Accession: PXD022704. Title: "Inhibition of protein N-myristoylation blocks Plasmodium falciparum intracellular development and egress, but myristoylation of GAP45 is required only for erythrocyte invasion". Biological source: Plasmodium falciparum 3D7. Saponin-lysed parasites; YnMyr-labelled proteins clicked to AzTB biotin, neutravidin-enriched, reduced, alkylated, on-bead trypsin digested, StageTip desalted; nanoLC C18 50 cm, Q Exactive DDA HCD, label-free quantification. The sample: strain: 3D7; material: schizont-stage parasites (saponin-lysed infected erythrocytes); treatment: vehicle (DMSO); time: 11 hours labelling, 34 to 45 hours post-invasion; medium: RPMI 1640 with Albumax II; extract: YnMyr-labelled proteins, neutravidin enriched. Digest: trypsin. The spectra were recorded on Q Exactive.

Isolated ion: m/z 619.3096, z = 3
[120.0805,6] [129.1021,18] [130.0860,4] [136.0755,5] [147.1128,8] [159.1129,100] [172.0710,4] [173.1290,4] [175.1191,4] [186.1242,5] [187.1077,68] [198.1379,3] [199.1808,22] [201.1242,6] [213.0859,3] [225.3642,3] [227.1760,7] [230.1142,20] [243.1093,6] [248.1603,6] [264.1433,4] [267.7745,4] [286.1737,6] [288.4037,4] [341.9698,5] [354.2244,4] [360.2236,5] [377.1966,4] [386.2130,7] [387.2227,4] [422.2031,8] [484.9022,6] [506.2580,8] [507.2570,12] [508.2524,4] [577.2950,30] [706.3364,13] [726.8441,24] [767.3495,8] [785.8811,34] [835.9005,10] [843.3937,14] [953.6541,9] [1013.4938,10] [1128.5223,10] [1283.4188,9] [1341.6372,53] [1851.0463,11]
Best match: SVVTQNVDGLHEASGNTK
Est. probability: 0.99
Also possible: -
Modified residues: none | Calculated mass: 1854.9072 Da | Precursor error: -0.1 ppm | Intensity explained: 75% | Cleavages seen: 12 of 17 | Protein's organism: Plasmodium falciparum | Order not shown by the fragments: S1-V2, N6-V7, G9-L10, S14-N16
Marked peaks: y1-H2O (129.1021); y1-NH3 (130.0860); y1 (147.1128); a2 (159.1129); int(GN) (172.0710); int(VT-CO) (173.1290); b2 (187.1077); int(VT) (201.1242); int(TQ) (230.1142); int(QN) (243.1093); y2 (248.1603); b3 (286.1737); b4 (387.2227); y8 2+ (422.2031); y5 (506.2580); y10 2+ (507.2570); y6 (577.2950); y7 (706.3364); y14-NH3 2+ (726.8441); y15 2+ (785.8811); y8 (843.3937); y10 (1013.4938); y11 (1128.5223); y13 (1341.6372)